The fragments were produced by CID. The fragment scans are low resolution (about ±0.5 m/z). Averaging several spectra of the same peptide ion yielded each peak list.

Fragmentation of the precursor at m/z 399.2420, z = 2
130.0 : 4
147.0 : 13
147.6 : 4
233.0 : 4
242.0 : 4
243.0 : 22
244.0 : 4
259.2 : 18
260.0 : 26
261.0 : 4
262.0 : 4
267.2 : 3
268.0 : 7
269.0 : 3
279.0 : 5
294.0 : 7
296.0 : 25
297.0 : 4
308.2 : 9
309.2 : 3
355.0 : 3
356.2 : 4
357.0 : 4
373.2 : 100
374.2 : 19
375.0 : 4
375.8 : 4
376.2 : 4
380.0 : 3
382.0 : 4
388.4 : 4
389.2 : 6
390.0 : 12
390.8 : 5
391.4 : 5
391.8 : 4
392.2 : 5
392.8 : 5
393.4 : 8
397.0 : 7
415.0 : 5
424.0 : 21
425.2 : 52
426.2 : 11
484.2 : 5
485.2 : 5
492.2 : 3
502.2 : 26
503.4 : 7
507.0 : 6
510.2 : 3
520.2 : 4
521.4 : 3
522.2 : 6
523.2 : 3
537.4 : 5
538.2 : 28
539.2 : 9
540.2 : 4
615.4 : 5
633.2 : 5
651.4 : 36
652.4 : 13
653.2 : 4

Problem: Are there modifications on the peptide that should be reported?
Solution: Yes. What should be reported: cyclisation to pyroglutamate on E1.

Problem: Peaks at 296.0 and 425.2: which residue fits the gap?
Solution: Subtraction gives 129.2, which matches the residue mass of glutamate (E) (129.0).

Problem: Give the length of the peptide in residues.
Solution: Residue count: 7.

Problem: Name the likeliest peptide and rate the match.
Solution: E(-18.01)ALELLK
Confidence: 99%
Not ruled out: none in contention

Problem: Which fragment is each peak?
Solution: 130.0 y1-NH3+, 147.0 y1+, 260.0 y2+, 268.0 a3+, 296.0 b3+, 308.2 y5++, 356.2 y3-NH3+, 373.2 y3+, 374.2 y3+ isotope, 390.0 precursor-H2O++, 425.2 b4+, 426.2 b4+ isotope, 484.2 y4-H2O+, 502.2 y4+, 503.4 y4+ isotope, 520.2 b5-H2O+, 538.2 b5+, 539.2 b5+ isotope, 615.4 y5+, 633.2 b6-H2O+, 651.4 b6+, 652.4 b6+ isotope